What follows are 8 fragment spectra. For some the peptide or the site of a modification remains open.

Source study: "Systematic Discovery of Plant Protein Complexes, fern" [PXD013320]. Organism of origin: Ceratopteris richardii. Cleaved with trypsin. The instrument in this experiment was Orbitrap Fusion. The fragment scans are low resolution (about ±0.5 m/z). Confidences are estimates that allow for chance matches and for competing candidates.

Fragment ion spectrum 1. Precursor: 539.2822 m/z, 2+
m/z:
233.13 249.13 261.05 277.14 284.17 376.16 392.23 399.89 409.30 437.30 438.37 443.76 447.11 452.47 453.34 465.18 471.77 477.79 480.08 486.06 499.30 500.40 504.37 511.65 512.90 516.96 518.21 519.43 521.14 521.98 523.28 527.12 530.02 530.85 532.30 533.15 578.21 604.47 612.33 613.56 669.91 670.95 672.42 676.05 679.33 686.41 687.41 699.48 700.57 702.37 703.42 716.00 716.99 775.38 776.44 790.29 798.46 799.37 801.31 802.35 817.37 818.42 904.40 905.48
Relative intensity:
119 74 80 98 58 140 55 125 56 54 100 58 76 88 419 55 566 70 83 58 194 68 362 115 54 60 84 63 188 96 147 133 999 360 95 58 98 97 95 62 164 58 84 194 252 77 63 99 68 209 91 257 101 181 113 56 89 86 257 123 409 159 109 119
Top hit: FIDPTTDIR (prob. 45%) or none of these (prob. 55%)
Fragment annotation: 504.37 y4, 702.37 y6 +PT, 817.37 y7 +D, 409.30 y7²⁺, 261.05 b2 +FI, 376.16 b3 +D, 790.29 b7, 233.13 a2, 530.02 prec-H2O²⁺, 703.42 y6 M+1, 818.42 y7 M+1

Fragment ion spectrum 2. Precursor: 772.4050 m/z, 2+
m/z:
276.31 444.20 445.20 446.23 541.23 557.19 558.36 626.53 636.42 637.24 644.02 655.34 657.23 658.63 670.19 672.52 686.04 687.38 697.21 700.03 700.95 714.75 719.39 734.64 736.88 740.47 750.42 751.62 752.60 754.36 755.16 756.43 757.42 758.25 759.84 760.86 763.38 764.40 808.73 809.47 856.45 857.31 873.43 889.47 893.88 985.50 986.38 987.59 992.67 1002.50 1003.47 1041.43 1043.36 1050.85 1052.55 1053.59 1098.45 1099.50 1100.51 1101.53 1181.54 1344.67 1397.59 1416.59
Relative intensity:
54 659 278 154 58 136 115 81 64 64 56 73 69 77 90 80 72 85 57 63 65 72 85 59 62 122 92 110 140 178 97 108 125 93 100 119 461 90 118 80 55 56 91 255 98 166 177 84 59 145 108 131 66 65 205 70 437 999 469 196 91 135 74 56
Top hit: KAYEYLGSEVSGIK (prob. 90%)
Molecular formula: C70H110N16O23 | Matched intensity: 20% | Order not fixed by the main ion series: K1-A2, L6-G7, S8-E9, V10-K14
Fragment annotation: 719.39 y7, 889.47 y9 +LG, 1052.55 y10 +Y, 1181.54 y11 +E, 1344.67 y12 +Y, 655.34 b5, 1041.43 b9, 637.24 b5-H2O, 750.42 b6-H2O, 740.47 a6, 763.38 prec-H2O²⁺, 1053.59 y10 M+1

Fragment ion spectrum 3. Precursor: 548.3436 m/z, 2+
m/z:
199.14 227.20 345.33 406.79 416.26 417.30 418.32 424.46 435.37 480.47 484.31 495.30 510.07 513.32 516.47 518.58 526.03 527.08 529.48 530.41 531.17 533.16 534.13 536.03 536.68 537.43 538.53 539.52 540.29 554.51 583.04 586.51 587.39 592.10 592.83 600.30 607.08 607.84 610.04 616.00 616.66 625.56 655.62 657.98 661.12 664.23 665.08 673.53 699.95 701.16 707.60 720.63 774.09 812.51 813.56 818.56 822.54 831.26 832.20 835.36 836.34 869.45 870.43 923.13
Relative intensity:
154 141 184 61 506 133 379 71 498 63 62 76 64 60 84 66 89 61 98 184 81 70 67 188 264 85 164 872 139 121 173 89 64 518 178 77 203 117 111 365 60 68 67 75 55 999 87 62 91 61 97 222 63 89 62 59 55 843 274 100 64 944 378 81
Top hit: not identified

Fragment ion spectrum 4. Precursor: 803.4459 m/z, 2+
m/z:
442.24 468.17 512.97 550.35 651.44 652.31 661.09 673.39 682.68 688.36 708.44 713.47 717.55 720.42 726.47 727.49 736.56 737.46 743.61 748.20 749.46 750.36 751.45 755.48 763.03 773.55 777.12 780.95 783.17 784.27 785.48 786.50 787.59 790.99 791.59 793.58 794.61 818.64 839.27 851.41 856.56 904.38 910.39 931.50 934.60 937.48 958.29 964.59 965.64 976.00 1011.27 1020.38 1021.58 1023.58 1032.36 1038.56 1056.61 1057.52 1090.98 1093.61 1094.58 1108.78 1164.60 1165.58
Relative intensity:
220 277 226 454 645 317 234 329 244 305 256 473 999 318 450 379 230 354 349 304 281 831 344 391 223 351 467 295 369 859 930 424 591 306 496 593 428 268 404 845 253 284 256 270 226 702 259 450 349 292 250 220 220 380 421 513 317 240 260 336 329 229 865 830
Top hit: none found

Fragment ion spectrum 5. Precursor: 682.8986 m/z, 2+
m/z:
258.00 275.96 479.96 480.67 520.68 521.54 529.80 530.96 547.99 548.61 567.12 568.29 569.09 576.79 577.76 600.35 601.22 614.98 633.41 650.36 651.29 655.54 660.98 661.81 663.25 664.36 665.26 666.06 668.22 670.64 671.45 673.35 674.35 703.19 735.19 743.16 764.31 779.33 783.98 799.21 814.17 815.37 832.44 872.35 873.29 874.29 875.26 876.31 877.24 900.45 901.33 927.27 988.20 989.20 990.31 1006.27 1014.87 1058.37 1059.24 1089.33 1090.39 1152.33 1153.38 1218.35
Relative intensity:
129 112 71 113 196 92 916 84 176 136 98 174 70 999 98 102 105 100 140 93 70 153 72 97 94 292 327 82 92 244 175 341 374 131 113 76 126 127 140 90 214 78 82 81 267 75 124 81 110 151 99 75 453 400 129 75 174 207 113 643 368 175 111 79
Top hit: VIGPALGRPLDEK (prob. 95%)
Molecular formula: C61H105N17O18 | Matched intensity: 29% | Order not fixed by the main ion series: G3-A5, G7-R8, P9-D11
Fragment annotation: 275.96 y2 +EK, 601.22 y5 +PLD, 814.17 y7 +GR, 927.27 y8 +L, 1152.33 y11 +GPA, 576.79 y11²⁺, 633.41 y12²⁺ +I, 764.31 b8, 1089.33 b11 +PLD, 1218.35 b12 +E, 258.00 y2-H2O, 815.37 y7 M+1, 1090.39 b11 M+1, 1153.38 y11 M+1

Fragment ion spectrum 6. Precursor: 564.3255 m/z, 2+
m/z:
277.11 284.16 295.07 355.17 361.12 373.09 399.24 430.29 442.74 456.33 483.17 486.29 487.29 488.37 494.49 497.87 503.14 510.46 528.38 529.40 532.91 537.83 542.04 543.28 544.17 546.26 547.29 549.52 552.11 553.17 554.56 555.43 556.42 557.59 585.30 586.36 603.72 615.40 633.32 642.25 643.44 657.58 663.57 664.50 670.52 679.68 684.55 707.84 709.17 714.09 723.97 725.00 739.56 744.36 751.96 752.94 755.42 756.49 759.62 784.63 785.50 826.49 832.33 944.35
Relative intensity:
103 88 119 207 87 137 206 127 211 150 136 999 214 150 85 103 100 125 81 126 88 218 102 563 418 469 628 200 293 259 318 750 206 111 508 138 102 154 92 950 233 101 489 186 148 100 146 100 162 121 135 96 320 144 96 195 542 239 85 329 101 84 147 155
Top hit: [Acetyl]-ASTAGLVPITR (prob. 80%) or none of these (prob. 20%)
Fragment annotation: 486.29 y4, 585.30 y5 +V, 755.42 y7 +GL, 826.49 y8 +A, 373.09 b4, 543.28 b6 +GL, 642.25 b7 +V, 355.17 b4-H2O, 284.16 b3-H2O or y5-H2O²⁺, 555.43 prec-H2O²⁺, 487.29 y4 M+1, 586.36 y5 M+1, 643.44 b7 M+1, 756.49 y7 M+1

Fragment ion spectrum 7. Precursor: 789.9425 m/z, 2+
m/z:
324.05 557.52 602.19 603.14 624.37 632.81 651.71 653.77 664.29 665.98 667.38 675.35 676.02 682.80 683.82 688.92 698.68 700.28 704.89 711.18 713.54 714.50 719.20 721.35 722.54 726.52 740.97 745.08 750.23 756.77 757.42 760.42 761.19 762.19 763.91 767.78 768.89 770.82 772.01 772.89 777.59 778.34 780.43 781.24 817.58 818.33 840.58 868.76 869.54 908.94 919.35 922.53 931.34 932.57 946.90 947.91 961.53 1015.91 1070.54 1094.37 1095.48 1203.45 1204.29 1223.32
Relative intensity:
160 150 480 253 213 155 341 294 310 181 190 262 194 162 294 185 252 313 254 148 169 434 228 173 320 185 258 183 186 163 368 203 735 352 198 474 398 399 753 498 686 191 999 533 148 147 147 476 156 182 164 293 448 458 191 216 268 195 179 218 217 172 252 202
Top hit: LLEEYGLPVFGTLK (prob. 50%) or none of these (prob. 50%)
Fragment annotation: 664.29 y6, 761.19 y7 +P, 931.34 y9 +GL, 1094.37 y10 +Y, 1223.32 y11 +E, 818.33 b7, 762.19 y7 M+1

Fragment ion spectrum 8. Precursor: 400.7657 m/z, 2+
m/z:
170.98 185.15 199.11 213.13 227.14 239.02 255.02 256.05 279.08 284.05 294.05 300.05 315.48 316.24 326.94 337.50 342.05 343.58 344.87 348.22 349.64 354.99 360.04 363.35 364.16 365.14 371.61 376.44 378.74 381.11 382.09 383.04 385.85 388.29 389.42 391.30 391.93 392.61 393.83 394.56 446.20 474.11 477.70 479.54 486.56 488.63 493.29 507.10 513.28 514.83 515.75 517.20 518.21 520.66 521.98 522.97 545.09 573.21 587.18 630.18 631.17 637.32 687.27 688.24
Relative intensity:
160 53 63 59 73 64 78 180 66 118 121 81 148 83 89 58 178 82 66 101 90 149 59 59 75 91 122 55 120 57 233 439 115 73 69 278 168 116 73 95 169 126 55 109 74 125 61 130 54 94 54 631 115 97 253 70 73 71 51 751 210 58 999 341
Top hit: IGIASVIK (prob. 40%) or none of these (prob. 60%)
Fragment annotation: 446.20 y4, 517.20 y5 +A, 630.18 y6 +I, 687.27 y7 +G, 170.98 b2 +IG, 284.05 b3 +I, 256.05 a3, 391.93 prec-H2O²⁺, 518.21 y5 M+1, 631.17 y6 M+1, 688.24 y7 M+1